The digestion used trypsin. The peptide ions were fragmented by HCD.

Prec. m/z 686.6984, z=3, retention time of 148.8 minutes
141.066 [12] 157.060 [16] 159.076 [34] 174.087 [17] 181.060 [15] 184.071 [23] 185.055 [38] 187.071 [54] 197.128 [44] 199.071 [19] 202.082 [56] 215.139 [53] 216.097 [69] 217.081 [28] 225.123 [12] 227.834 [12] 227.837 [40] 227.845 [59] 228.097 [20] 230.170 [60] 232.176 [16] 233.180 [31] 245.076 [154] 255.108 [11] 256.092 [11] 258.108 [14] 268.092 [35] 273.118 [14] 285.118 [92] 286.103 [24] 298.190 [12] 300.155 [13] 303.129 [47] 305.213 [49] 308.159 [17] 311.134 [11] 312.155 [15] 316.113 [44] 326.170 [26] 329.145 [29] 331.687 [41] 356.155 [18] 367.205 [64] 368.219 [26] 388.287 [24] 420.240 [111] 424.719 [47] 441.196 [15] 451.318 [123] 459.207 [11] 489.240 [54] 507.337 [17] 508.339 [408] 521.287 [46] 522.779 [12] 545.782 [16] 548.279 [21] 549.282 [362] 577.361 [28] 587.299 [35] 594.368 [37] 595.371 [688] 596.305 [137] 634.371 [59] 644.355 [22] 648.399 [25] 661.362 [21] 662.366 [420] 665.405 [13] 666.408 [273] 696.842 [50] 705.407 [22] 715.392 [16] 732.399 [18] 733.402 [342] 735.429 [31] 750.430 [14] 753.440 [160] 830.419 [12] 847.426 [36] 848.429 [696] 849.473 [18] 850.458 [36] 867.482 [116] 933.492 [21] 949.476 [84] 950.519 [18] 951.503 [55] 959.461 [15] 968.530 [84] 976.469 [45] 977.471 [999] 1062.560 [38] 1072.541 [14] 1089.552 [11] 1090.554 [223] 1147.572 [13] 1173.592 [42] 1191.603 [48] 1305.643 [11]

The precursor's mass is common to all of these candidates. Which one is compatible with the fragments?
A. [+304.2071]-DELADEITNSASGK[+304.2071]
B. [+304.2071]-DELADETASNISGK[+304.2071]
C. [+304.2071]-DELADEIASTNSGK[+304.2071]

A, namely [+304.2071]-DELADEITNSASGK[+304.2071].

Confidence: confident
Interpreted peaks: int. SA-H2O (141.066), int. SA (159.076), int. NS-CO (174.087), int. NS-H2O (184.071), int. AD (187.071), int. IT-H2O (197.128), int. NS (202.082), int. IT (215.139), int. TN (216.097), int. DE-CO (217.081), int. DE (245.076), int. NSA-H2O (255.108), int. NSA (273.118), int. TNS-H2O (285.118), y3++ (298.190), int. LAD (300.155), int. TNS (303.129), cleaved tag (305.213), int. ADE (316.113), y5-H2O++ (368.219), b1 (420.240), y1 (451.318), int. DEIT (459.207), y2 (508.339), a2 (521.287), b2 (549.282), y3-H2O (577.361), y3 (595.371), a3 (634.371), b3-H2O (644.355), y4-H2O (648.399), b3 (662.366), y4 (666.408), a4 (705.407), b4-H2O (715.392), b4 (733.402), y5-H2O (735.429), y5 (753.440), b5-H2O (830.419), b5 (848.429), y6-H2O (849.473), y6-NH3 (850.458), y6 (867.482), a6 (949.476), y7-H2O (950.519), y7-NH3 (951.503), b6-H2O (959.461), y7 (968.530), b6 (977.471), a7 (1062.560), b7-H2O (1072.541), b7 (1090.554), b8-H2O (1173.592), b8 (1191.603), b9 (1305.643)